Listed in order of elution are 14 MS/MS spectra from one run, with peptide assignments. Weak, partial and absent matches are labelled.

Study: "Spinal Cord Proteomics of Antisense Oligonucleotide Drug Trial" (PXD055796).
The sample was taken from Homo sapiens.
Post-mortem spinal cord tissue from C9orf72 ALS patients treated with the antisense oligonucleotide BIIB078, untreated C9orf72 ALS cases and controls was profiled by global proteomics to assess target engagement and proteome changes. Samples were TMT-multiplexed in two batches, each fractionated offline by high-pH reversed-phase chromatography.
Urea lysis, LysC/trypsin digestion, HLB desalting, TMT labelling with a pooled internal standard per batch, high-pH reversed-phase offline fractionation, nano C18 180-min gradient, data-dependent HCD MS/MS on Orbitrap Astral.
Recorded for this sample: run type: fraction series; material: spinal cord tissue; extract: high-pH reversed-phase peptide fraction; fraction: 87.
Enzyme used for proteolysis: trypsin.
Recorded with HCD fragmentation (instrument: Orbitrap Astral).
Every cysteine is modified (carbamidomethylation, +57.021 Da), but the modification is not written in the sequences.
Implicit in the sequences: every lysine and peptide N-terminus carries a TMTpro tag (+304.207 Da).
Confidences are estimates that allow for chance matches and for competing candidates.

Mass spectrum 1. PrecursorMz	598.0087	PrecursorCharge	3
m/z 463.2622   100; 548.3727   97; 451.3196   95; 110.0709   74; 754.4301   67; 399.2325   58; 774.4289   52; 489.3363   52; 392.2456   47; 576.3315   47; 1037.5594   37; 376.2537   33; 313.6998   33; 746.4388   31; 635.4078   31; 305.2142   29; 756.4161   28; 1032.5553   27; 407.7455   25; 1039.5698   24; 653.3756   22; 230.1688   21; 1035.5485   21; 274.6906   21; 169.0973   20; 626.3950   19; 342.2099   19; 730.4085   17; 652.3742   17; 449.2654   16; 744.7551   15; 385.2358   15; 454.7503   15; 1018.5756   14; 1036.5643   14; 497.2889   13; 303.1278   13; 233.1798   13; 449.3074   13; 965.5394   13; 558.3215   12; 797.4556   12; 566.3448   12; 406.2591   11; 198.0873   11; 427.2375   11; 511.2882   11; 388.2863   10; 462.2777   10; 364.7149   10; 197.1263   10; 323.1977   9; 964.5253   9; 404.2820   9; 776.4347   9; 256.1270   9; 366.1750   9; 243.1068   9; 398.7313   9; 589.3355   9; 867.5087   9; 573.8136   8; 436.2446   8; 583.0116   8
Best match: ALHGNQITSDK (confidence 99%)
Monoisotopic mass: 1791.0136 Da
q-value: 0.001
Observed mass: 1791.004 Da
Annotated peaks:
mz,ion
463.2622,b6++
451.3196,y1
110.0709,imm H
754.4301,y4
399.2325,b5++
489.3363,b2
376.2537,b1
313.6998,b3++
305.2142,intact tag
653.3756,y3
626.3950,b3
342.2099,b4++
454.7503,b6-NH3++
797.4556,b5
566.3448,y2
511.2882,b7-NH3++
243.1068,int(NQ)
867.5087,y5

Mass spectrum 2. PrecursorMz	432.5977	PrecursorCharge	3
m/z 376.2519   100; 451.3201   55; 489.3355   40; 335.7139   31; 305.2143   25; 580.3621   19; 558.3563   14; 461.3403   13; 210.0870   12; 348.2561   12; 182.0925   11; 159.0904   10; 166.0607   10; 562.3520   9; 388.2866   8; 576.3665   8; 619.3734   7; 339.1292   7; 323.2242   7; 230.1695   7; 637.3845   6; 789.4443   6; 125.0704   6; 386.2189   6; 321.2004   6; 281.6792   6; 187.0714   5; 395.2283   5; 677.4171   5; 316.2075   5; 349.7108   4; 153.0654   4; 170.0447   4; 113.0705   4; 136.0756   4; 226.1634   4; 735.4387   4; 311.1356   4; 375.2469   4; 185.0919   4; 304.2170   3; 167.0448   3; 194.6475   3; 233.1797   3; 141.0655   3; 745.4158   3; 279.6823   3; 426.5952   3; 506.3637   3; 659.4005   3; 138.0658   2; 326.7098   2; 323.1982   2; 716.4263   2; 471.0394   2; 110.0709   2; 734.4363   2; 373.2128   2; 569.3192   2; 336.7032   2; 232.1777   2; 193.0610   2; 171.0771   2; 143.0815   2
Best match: ALST(-18.01)GEK (confidence 35%); or ALSTGE(-18.01)K (confidence 35%); or ALS(-18.01)TGEK (confidence 20%)
Observed mass: 1294.771 Da
Annotated peaks (best match):
mz,ion
376.2519,b1
451.3201,y1
489.3355,b2
305.2143,intact tag
580.3621,y2
558.3563,b3-H2O
461.3403,a2
348.2561,a1
562.3520,y2-H2O
576.3665,b3
619.3734,y3-H2O
637.3845,y3
789.4443,y5-H2O
281.6792,y2-H2O++
187.0714,int(GE)
395.2283,y5-H2O++
153.0654,int(ST(-18.01)-H2O)
113.0705,int(T(-18.01)G-CO)
226.1634,y1++
141.0655,int(T(-18.01)G)
426.5952,parent-H2O+++
659.4005,b4
716.4263,b5
171.0771,int(ST(-18.01))
143.0815,int(ST(-18.01)-CO)

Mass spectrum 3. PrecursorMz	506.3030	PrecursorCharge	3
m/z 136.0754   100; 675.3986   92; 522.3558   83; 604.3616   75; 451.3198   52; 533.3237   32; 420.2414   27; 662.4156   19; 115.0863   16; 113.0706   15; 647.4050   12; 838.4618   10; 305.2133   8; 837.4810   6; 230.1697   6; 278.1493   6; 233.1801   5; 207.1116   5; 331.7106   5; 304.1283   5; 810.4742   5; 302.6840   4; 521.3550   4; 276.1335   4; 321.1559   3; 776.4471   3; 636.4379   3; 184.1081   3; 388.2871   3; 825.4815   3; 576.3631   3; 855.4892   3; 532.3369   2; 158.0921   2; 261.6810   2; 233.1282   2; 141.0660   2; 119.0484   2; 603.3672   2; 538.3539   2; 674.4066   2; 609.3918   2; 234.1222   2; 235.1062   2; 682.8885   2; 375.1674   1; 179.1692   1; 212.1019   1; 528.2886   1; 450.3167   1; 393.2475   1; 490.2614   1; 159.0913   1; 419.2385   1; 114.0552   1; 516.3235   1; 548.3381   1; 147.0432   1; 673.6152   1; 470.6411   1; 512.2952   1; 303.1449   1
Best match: DIAAYR(+0.98)AK (confidence 90%)
Monoisotopic mass: 1515.8906 Da
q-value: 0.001
Observed mass: 1515.887 Da
Annotated peaks:
mz,ion
136.0754,imm Y
675.3986,b4
522.3558,y2
604.3616,b3
451.3198,y1
533.3237,b2
420.2414,b1
662.4156,y3-NH3
647.4050,a4
838.4618,b5
305.2133,intact tag
207.1116,int(AY-CO)
331.7106,y3-NH3++
321.1559,int(YR(+0.98))
825.4815,y4-NH3
576.3631,a3
261.6810,y2++
235.1062,int(AY)

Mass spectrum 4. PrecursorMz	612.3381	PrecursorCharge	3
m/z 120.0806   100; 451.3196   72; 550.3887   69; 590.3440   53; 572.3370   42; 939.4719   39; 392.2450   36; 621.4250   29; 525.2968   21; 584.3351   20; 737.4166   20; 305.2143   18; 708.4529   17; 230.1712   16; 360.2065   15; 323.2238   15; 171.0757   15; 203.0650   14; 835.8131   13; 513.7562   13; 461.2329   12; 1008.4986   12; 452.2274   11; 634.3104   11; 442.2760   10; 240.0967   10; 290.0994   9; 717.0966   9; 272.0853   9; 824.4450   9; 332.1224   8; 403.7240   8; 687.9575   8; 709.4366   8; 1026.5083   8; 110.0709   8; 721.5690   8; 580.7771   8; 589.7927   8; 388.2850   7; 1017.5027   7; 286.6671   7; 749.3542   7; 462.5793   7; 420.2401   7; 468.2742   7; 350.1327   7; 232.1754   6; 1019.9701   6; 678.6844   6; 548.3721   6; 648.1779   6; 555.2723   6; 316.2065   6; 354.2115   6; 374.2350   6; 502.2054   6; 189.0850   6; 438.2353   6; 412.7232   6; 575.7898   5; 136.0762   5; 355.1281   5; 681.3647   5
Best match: SPTFSDSTSAVK (confidence 99%)
Monoisotopic mass: 1833.9969 Da
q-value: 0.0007
Observed mass: 1833.992 Da
Annotated peaks:
mz,ion
120.0806,imm F
451.3196,y1
550.3887,y2
590.3440,b3
572.3370,b3-H2O
939.4719,b6
392.2450,b1
621.4250,y3
737.4166,b4
305.2143,intact tag
708.4529,y4
171.0757,int(ST-H2O)
203.0650,int(SD)
1008.4986,b7-H2O
290.0994,int(SDS)
272.0853,int(SDS-H2O)
824.4450,b5
332.1224,int(FSD-H2O)
1026.5083,b7
350.1327,int(FSD)
189.0850,int(ST)

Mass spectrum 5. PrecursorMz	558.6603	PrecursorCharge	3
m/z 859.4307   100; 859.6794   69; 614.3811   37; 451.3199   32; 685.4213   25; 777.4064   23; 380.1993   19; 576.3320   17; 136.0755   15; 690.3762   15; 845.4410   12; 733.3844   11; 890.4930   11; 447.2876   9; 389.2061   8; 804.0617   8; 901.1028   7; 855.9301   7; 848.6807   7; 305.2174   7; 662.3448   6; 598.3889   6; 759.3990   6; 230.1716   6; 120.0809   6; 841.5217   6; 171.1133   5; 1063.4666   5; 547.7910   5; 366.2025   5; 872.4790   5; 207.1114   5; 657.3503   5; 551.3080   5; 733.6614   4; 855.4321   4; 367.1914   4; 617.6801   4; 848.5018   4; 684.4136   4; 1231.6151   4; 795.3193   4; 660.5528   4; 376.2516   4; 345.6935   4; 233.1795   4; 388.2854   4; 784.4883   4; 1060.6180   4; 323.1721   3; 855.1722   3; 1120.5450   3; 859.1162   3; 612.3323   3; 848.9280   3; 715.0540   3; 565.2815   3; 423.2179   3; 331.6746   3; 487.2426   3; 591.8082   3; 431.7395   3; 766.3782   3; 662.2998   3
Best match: AAENSLVAYK (confidence 99%)
Monoisotopic mass: 1672.9645 Da
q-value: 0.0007
Observed mass: 1672.959 Da
Annotated peaks:
mz,ion
614.3811,y2
451.3199,y1
685.4213,y3
777.4064,b5
576.3320,b3
136.0755,imm Y
690.3762,b4
890.4930,b6
447.2876,b2
759.3990,b5-H2O
872.4790,b6-H2O
376.2516,b1
784.4883,y4

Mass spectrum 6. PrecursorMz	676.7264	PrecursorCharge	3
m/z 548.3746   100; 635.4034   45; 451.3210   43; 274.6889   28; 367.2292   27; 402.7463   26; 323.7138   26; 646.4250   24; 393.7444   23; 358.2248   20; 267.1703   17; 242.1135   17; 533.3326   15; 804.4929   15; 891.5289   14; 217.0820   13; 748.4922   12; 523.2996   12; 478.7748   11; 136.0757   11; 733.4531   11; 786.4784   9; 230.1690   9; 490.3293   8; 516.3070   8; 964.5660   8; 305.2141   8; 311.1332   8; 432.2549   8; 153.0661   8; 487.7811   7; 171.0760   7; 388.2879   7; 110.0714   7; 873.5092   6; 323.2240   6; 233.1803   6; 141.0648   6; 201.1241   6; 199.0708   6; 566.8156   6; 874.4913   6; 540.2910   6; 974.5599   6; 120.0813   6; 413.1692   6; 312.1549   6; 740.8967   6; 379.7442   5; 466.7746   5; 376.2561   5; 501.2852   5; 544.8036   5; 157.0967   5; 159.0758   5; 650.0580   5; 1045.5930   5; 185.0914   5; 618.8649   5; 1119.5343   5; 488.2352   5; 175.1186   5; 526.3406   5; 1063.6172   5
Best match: ARLSASTASELSPK at M+2 (confidence 90%)
Monoisotopic mass: 2025.1715 Da
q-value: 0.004
Observed mass: 2027.157 Da (M+2 peak)
Annotated peaks:
mz,ion
548.3746,y2
635.4034,y3
451.3210,y1
274.6889,y2++
393.7444,b5-NH3++
358.2248,b4-NH3++
217.0820,int(SE)
748.4922,y4
523.2996,b8-NH3++
786.4784,b5-NH3
964.5660,y6
305.2141,intact tag
487.7811,b7-NH3++
873.5092,b6-NH3
323.2240,b3++
141.0648,int(SA-H2O)
201.1241,int(LS)
199.0708,int(SE-H2O)
566.8156,b9-NH3++
974.5599,b7-NH3
376.2561,b1
157.0967,int(SP-CO)
159.0758,int(SA)
1045.5930,b8-NH3
185.0914,int(SP)

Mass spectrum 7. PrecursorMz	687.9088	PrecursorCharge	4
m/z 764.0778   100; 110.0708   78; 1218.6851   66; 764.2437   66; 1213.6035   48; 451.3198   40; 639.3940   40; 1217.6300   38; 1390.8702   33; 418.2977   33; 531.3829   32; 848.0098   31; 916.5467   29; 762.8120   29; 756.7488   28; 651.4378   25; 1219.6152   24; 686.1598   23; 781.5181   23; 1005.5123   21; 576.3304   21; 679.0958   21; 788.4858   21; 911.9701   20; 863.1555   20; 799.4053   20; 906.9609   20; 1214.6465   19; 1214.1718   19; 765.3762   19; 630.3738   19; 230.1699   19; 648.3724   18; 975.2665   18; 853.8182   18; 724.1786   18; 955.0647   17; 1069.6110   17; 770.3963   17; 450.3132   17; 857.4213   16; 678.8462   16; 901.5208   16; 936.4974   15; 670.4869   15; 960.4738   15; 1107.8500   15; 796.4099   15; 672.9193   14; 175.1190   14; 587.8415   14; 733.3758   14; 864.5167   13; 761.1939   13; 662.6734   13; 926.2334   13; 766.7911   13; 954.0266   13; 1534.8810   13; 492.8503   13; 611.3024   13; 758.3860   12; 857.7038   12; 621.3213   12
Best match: LIQEQHPEEELIKTK at M+1 (confidence 70%)
Observed mass: 2747.606 Da (M+1 peak)
Annotated peaks:
mz,ion
110.0708,imm H
451.3198,y1
418.2977,b1
531.3829,b2
848.0098,y9++
916.5467,b5
788.4858,b4

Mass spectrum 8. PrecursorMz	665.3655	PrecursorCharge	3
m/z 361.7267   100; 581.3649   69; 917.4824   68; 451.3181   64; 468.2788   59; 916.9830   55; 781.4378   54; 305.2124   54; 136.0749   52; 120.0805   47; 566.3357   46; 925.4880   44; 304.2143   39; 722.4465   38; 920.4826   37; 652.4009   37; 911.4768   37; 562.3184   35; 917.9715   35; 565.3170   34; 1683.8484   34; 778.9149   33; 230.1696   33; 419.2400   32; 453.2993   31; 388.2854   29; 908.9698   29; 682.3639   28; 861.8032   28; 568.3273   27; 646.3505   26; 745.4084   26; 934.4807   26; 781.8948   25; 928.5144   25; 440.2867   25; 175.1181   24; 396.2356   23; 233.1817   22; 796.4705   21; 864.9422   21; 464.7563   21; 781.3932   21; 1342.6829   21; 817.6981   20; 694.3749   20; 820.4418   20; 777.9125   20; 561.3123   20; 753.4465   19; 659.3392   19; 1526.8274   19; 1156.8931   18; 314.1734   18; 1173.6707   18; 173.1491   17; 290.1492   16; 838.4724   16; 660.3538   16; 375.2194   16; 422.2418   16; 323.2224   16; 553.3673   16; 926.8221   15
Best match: YLAEFATGN(+0.98)DRK (confidence 99%)
Monoisotopic mass: 1993.0766 Da
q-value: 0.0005
Observed mass: 1993.075 Da
Annotated peaks:
mz,ion
361.7267,y3++
581.3649,b2
451.3181,y1
468.2788,b1
781.4378,b4
305.2124,intact tag
136.0749,imm Y
120.0805,imm F
304.2143,y2++
722.4465,y3
652.4009,b3
419.2400,y4++
928.5144,b5
440.2867,a1
1342.6829,y9
820.4418,y4-NH3
753.4465,a4
1526.8274,y11
314.1734,int(LAE)
553.3673,a2

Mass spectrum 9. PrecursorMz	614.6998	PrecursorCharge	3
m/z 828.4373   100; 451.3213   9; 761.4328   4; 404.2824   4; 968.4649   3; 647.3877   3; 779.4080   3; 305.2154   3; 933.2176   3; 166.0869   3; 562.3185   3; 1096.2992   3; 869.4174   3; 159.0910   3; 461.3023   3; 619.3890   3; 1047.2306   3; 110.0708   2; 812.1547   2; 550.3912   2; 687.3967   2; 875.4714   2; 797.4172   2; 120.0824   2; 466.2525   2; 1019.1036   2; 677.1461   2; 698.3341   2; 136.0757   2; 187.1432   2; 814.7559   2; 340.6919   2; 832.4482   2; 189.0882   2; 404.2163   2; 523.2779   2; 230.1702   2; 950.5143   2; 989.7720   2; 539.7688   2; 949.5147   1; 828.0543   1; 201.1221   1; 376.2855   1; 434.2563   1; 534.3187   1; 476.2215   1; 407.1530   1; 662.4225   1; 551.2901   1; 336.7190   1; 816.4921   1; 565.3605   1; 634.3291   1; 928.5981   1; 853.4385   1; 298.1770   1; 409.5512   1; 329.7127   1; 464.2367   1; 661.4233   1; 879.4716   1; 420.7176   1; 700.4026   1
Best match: VLDTDTITQVK at M+1 (confidence 55%)
Observed mass: 1841.078 Da (M+1 peak)
Annotated peaks:
mz,ion
451.3213,y1
404.2824,b1
305.2154,intact tag
550.3912,y2
950.5143,b6 M+1
949.5147,b6
376.2855,a1
662.4225,y3-NH3 M+1
661.4233,y3-NH3

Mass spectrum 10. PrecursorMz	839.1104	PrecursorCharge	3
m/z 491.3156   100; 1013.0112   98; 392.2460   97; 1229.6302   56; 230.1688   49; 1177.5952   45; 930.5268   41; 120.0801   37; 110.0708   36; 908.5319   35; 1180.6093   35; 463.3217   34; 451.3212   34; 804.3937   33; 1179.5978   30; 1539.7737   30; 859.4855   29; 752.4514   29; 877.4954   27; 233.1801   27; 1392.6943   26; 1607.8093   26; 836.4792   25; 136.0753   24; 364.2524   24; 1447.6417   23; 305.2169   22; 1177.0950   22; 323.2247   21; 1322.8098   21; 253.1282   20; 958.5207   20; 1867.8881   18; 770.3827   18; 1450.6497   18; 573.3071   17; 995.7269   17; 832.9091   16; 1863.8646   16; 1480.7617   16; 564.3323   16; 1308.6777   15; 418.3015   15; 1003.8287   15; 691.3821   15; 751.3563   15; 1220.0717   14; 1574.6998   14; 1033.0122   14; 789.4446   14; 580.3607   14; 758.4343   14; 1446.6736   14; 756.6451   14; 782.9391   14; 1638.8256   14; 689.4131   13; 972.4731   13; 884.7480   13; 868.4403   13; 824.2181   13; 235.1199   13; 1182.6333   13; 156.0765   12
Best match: SVPTSTVFYPSDGVATEK with a sodium ion in place of a proton (+21.982 Da); the site is not settled (confidence 90%)
Observed mass: 2514.309 Da
Annotated peaks:
mz,ion
491.3156,b2
1013.0112,y16++
392.2460,b1
1229.6302,y9
120.0801,imm F
908.5319,y6
463.3217,a2
451.3212,y1
1539.7737,y11
859.4855,b6-H2O
752.4514,y4
877.4954,b6
1392.6943,y10
1607.8093,b12
136.0753,imm Y
364.2524,a1
305.2169,intact tag
770.3827,y11++
580.3607,y2
758.4343,b5-H2O
1638.8256,y12
689.4131,b4

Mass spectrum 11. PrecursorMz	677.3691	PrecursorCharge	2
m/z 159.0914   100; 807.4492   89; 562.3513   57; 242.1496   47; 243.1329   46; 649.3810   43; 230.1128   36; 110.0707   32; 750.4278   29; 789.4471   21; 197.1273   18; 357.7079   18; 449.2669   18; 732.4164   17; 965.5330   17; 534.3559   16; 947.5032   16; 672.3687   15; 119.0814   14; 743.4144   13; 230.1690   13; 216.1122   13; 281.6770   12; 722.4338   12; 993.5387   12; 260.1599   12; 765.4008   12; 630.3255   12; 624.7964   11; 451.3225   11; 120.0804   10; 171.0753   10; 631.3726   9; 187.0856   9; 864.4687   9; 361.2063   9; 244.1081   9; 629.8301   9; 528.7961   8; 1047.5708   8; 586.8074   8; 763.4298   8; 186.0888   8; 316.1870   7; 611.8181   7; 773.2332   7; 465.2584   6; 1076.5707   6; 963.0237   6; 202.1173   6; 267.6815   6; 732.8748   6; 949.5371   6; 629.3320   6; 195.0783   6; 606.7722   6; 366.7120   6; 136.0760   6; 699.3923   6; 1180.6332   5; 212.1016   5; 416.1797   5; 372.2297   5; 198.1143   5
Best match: SGLSTGWTQL (confidence 99%)
Monoisotopic mass: 1352.7261 Da
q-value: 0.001
Observed mass: 1352.724 Da
Annotated peaks:
mz,ion
159.0914,imm W
807.4492,b6
562.3513,b3
242.1496,y2-H2O
243.1329,y2-NH3
649.3810,b4
230.1128,int(TQ)
750.4278,b5
789.4471,b6-H2O
449.2669,b2
732.4164,b5-H2O
965.5330,a7
534.3559,a3
216.1122,int(GW-CO)
722.4338,a5
993.5387,b7
260.1599,y2
631.3726,b4-H2O
361.2063,y3
244.1081,int(GW)
1076.5707,b8-H2O
202.1173,int(TQ-CO)
212.1016,int(TQ-H2O)

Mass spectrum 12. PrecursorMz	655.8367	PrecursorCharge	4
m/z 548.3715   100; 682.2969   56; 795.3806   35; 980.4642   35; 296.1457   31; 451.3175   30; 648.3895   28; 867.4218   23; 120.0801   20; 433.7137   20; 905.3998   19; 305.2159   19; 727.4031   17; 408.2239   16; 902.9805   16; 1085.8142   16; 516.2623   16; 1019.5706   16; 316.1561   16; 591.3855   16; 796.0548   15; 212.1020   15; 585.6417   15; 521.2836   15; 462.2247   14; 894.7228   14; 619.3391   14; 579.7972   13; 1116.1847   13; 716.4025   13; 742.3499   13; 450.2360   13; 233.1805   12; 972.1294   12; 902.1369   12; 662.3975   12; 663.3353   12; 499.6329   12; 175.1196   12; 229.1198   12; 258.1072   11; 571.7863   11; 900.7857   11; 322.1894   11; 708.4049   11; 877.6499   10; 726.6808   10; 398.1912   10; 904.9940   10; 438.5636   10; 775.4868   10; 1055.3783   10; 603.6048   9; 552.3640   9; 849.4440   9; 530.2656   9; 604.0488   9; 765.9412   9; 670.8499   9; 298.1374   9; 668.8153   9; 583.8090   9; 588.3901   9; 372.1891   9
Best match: GHLDSMNVSLN(+0.98)QEDLNLLFR (confidence 45%); or GHLDSMNVSLNQ(+0.98)EDLNLLFR (confidence 15%)
Observed mass: 2619.318 Da
Annotated peaks (best match):
mz,ion
120.0801,imm F
305.2159,intact tag
727.4031,b4
1019.5706,y8
579.7972,b8++
662.3975,y5
175.1196,y1
322.1894,y2
775.4868,y6
530.2656,b7++
670.8499,b10-H2O++

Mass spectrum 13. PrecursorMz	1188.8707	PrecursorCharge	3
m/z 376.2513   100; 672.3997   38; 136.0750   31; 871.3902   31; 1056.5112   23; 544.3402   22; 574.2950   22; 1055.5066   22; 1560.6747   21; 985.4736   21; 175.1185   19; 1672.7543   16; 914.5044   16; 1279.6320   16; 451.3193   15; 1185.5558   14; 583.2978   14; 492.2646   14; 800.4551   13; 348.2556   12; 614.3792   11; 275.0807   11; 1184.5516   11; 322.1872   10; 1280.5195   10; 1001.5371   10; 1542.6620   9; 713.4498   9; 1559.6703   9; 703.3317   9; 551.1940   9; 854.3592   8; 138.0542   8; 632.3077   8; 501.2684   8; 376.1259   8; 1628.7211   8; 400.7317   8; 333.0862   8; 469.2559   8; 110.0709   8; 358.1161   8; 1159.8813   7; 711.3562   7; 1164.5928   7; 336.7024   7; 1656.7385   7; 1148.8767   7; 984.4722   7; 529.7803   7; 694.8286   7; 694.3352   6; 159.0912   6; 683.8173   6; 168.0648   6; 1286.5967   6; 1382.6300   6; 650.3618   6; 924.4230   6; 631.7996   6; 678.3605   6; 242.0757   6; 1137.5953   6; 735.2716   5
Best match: APAQQNSYDCGMYVICNTEALCQNFFR at M+3 (confidence 99%)
Monoisotopic mass: 3560.5906 Da
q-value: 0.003
Observed mass: 3563.590 Da (M+3 peak)
Annotated peaks:
mz,ion
376.2513,b1
672.3997,b4
136.0750,imm Y
871.3902,y6
1056.5112,y8 M+1
544.3402,b3
1055.5066,y8
1560.6747,y12 M+1
985.4736,y7 M+1
175.1185,y1
1672.7543,y13
914.5044,b6
1279.6320,b9
1185.5558,y9 M+1
583.2978,y4
800.4551,b5
348.2556,a1
275.0807,int(CN)
1184.5516,y9
322.1872,y2
1001.5371,b7
1559.6703,y12
854.3592,y6-NH3
376.1259,int(CNT)
333.0862,int(DCG)
469.2559,y3
358.1161,int(CNT-H2O)
711.3562,y5
1164.5928,b8
984.4722,y7
694.3352,y5-NH3

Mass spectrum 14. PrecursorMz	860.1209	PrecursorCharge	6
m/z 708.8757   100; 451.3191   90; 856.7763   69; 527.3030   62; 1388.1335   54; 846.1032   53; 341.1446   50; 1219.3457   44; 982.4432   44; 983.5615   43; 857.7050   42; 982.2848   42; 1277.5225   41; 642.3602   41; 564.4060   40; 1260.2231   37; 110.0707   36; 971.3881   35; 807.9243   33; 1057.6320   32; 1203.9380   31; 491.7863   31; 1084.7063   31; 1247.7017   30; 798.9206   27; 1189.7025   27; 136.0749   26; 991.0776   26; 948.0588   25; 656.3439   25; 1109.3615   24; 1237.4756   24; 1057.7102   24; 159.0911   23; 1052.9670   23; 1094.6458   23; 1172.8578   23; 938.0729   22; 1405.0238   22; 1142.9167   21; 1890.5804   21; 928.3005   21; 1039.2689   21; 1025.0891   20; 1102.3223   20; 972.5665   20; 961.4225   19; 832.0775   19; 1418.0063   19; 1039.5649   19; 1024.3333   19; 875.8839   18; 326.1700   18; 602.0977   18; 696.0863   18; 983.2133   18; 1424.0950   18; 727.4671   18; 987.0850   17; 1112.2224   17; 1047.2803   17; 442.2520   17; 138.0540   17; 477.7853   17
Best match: VVHQDVAFTDPTLDSTEINVPQDILGIWVDPIDSTYQYIK at M+2 (confidence 60%)
Observed mass: 5154.682 Da (M+2 peak)
Annotated peaks:
mz,ion
708.8757,b10++
451.3191,y1
856.7763,parent-H2O^6
527.3030,b7++
341.1446,int(PQD)
642.3602,b9-H2O++
564.4060,y2
110.0707,imm H
807.9243,b12++
491.7863,b6++
798.9206,b12-H2O++
136.0749,imm Y
159.0911,imm W
326.1700,int(DPI)
727.4671,y3
442.2520,b5++